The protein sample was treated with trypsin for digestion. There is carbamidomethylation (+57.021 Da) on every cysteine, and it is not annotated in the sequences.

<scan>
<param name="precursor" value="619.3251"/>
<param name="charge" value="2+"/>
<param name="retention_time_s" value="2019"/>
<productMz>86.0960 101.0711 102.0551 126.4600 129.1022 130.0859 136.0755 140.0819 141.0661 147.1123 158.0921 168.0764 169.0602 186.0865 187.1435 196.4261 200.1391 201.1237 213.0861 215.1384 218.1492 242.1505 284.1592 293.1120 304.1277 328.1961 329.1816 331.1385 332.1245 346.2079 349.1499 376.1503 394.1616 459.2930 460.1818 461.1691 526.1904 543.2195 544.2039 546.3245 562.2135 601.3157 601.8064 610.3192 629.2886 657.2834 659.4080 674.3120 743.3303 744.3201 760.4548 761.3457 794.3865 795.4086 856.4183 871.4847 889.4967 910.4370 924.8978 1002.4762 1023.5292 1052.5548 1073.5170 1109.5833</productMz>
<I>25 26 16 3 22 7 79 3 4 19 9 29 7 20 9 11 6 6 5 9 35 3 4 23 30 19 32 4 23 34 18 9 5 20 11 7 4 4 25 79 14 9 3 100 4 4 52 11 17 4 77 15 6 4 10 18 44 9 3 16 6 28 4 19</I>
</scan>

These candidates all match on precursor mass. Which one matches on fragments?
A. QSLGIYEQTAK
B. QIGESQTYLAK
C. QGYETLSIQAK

C fits best.

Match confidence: very strong
Ion assignments:
610.32: prec-18^2+
136.08: immonium Y
546.32: y5
760.45: y7
659.41: y6
889.50: y8
218.15: y2
346.21: y3
329.18: y3-17
168.08: b2-18
1052.55: y9
101.07: a1
86.10: immonium L/I
332.12: b3-17
293.11: int(YE)
129.10: y1-18
186.09: b2
459.29: y4
147.11: y1
328.20: y3-18
1109.58: y10
871.48: y8-18
349.15: b3
102.06: immonium E
761.35: b7-18
562.21: b5-17
460.18: b4-18
674.31: b6-18
187.14: int(TL-28)
215.14: int(TL)
158.09: a2
376.15: int(YET-18)
461.17: b4-17
130.09: y1-17
169.06: b2-17
201.12: y2-17
200.14: y2-18
394.16: int(YET)
331.14: b3-18
1073.52: b10-18
242.15: int(IQ)